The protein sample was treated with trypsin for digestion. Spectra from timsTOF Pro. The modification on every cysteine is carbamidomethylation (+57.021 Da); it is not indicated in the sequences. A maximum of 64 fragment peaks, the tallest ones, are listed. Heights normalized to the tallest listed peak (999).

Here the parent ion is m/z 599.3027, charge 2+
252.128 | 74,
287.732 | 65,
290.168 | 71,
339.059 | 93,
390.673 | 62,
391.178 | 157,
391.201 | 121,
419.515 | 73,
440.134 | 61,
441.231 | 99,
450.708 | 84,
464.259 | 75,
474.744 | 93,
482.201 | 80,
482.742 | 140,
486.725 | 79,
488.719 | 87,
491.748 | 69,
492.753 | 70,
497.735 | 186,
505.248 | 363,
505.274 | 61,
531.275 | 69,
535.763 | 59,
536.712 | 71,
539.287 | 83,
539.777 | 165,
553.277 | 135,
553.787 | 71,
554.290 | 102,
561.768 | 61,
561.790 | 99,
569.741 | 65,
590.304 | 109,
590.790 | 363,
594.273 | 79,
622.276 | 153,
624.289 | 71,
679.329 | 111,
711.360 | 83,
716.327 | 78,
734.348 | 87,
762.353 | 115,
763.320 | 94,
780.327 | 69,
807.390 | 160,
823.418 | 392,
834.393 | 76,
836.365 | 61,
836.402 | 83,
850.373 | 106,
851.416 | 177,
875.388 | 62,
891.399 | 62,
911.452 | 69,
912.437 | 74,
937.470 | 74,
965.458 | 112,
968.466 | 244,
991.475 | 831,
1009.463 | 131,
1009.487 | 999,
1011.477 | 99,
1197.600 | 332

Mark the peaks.
y3 at 290.168, y7 at 734.348, y9 at 968.466, b4 at 464.259, b5 at 624.289, b7 at 851.416, b9 at 1009.487, b9++ at 505.248, b10++ at 561.790, y7-H2O at 716.327, y10-H2O++ at 539.777, b7-NH3 at 834.393, b8-NH3 at 891.399, b9-H2O at 991.475, b10-NH3++ at 553.277, a7 at 823.418, precursor-H2O++ at 590.304, precursor-NH3++ at 590.790, precursor at 1197.600, internal PHCNI at 622.276

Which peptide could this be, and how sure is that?
TKPHCNIGTIG
Confidence: secure

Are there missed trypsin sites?
There are none.

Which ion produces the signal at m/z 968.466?
m/z 968.466 is labelled y9, which refers to the last 9 residues (PHCNIGTIG), charge 1+.